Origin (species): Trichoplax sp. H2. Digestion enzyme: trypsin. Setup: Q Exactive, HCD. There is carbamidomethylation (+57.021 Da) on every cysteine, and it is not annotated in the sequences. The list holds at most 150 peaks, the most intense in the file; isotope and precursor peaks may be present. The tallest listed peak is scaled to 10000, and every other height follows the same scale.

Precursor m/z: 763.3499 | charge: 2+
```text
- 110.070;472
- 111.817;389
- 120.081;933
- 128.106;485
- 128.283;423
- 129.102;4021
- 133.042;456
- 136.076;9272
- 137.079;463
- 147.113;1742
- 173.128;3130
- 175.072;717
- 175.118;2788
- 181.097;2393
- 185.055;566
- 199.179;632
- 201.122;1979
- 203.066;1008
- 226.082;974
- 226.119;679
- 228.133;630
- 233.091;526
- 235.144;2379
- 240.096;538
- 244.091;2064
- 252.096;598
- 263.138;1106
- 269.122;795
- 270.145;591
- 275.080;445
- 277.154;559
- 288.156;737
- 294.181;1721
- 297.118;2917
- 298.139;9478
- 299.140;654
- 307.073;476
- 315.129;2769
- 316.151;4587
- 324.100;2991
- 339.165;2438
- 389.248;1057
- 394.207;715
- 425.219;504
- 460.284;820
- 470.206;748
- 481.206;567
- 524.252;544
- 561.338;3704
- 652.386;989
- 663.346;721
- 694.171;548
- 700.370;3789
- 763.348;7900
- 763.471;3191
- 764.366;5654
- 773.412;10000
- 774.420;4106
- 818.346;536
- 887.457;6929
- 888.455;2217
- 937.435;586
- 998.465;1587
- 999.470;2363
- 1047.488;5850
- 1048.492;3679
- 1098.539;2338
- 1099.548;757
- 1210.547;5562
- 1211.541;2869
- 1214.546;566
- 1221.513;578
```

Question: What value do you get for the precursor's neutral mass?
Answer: It comes to 1524.685 Da, via (m/z − 1.00728) × 2.

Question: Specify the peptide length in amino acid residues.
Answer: 13 residues.

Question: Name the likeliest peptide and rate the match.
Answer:
  DSIYCNPDTATLR (confidence 99%)

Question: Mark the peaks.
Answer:
773.412 → y7
298.139 → b3-H2O
136.076 → imm Y
763.348 → precursor²⁺
887.457 → y8
1047.488 → y9
1210.547 → y10
316.151 → b3
774.420 → y7 isotope
561.338 → y5
1048.492 → y9 isotope
173.128 → int SI-CO
324.100 → int YC
1211.541 → y10 isotope
175.118 → y1
888.455 → y8 isotope
201.122 → int SI
389.248 → y3
203.066 → b2
460.284 → y4
288.156 → a3
175.072 → a2
299.140 → b3-H2O isotope
185.055 → b2-H2O
277.154 → int IY
524.252 → y9²⁺
137.079 → imm Y isotope
133.042 → imm C(cam)
275.080 → int CN

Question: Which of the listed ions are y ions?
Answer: y1, y3, y4, y5, y7, y8, y9 and y10.

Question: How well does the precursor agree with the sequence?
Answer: The error is -1.7 ppm, given a calculated m/z of 763.3512.

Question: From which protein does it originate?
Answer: Uncharacterized protein (TRIADDRAFT_58178, B3S132, Trichoplax adhaerens), residues 550 to 562.